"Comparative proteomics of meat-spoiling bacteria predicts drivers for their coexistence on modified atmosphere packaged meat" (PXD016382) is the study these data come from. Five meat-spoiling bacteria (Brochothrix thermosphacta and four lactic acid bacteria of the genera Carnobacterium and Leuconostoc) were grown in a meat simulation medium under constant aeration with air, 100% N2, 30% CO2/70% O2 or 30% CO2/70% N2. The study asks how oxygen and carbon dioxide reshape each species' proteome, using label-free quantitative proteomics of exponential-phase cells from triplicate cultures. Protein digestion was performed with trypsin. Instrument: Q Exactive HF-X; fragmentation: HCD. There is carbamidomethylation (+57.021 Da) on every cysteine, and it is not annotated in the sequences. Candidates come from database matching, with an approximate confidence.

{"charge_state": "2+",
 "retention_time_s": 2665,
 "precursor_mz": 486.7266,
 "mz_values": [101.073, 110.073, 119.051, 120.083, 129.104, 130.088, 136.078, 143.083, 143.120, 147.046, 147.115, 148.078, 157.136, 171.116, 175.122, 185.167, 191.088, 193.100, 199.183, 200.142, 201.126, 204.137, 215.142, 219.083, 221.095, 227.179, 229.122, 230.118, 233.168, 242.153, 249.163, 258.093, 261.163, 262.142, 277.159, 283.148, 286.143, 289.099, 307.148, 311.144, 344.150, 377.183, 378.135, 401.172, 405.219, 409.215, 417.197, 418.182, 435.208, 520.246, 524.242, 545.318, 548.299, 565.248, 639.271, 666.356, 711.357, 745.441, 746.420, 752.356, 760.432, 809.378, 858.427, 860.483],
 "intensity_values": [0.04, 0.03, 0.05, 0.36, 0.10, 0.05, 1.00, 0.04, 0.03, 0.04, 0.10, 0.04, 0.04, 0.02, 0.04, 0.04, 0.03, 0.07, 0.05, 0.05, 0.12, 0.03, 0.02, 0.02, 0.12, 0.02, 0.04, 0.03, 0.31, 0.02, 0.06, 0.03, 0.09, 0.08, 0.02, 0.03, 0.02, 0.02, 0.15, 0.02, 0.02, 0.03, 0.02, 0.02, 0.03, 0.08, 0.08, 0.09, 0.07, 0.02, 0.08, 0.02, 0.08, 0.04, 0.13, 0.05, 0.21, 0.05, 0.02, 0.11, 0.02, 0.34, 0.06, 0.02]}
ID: YGLDDFDK
Reliability: very high, 99%
Mods: none
Chemical formula: C44H61N9O16
Monoisotopic mass: 971.4236 Da
Mass error: +15.4 ppm
Cleavages seen: 7 of 7
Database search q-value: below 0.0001
From protein: Uncharacterized protein (CKN69_13170, A0A2R8A294)
Species: Carnobacterium divergens
Observed mass: 971.439 Da
Residues whose order the peaks leave open: none
Identified fragments: y_1 (147.115), y_2 (262.142), y_3 (409.215), y_4 (524.242), y_5 (639.271), y_6 (752.356), y_7 (809.378), b_2 (221.095), y_1-H2O (129.104), y_1-NH3 (130.088), a_2 (193.100), int(GL-CO) (143.120), int(GL) (171.116), int(LD-CO) (201.126), int(LD) (229.122), int(GLD) (286.143), int(LDD) (344.150), int(DDF) (378.135), int(GLDD) (401.172), immonium F (120.083), immonium Y (136.078)